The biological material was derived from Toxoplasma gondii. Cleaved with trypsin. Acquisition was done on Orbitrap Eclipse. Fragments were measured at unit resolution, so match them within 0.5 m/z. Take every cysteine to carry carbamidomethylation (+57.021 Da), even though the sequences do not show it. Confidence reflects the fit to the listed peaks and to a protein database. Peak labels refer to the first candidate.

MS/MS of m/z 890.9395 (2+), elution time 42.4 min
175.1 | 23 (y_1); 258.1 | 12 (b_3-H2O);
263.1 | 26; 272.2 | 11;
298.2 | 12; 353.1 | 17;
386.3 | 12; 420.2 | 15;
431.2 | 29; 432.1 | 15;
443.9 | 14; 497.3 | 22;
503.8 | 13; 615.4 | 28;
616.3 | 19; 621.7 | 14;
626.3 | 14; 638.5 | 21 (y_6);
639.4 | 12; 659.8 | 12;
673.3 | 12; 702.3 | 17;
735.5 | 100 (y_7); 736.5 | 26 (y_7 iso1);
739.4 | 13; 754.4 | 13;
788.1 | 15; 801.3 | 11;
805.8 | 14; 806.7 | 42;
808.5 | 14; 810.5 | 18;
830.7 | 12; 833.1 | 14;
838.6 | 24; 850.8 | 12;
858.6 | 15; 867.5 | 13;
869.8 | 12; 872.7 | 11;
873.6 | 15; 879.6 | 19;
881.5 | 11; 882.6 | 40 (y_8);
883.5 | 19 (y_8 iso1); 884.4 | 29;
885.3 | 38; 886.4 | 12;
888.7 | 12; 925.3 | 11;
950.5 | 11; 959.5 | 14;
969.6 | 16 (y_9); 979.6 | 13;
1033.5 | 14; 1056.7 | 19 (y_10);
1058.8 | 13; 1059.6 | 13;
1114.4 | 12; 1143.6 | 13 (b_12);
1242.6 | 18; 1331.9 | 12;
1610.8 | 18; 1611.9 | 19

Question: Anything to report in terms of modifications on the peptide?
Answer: No modifications to list.

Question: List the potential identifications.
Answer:
* TSSSSTSSSSFPPPAVVR: very strong